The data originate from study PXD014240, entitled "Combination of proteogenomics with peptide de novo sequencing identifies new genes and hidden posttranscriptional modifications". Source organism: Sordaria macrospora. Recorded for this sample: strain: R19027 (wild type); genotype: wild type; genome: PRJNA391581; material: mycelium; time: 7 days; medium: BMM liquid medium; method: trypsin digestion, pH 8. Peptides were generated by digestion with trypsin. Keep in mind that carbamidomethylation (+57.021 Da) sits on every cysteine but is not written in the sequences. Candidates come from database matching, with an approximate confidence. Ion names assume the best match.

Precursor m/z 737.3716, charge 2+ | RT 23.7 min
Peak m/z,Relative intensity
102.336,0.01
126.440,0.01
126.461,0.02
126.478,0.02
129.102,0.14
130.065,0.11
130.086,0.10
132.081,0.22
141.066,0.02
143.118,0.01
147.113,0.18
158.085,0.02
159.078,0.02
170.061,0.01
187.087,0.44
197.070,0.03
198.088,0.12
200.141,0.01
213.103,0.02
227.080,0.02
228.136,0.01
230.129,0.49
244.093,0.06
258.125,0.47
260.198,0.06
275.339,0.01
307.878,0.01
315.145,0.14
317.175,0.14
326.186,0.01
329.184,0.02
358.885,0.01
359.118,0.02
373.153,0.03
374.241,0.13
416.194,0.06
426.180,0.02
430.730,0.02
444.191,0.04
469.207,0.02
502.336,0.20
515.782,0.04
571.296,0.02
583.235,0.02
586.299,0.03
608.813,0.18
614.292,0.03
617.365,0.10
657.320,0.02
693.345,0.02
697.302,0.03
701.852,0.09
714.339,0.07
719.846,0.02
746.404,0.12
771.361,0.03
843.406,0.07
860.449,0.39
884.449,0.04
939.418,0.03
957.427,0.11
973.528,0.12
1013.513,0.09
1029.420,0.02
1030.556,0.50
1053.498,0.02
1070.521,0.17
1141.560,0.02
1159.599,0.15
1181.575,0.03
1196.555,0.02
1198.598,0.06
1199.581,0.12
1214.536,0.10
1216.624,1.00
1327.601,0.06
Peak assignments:
y1	147.113
y2	260.198
y3	374.241
y4	502.336
y5	617.365
y6	746.404
y7	860.449
y7++	430.730
y8	973.528
y9	1030.556
y9++	515.782
y10	1159.599
y11	1216.624
y11++	608.813
y12++	701.852
b2	258.125
b3	315.145
b4	444.191
b6	614.292
b11	1214.536
y1-H2O	129.102
y1-NH3	130.086
y10-H2O++	571.296
y11-H2O	1198.598
y11-NH3	1199.581
y12-NH3++	693.345
b4-H2O	426.180
a2	230.129
a4	416.194
a6	586.299
int(LN-CO)	200.141
int(LN)	228.136
int(NE)	244.093
int(NED)	359.118
int(WGE)	373.153
Top hit: AWGEGLNEDKNIK [secure]
Modifications: none
Molecular formula: C64H100N18O22
Intensity explained: 71%
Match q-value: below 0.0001
Protein match: Glycoside hydrolase family 79 protein (SMACR_00213, A0A8S9A5L5)
Protein positions: 244-256
Residues whose order the peaks leave open: none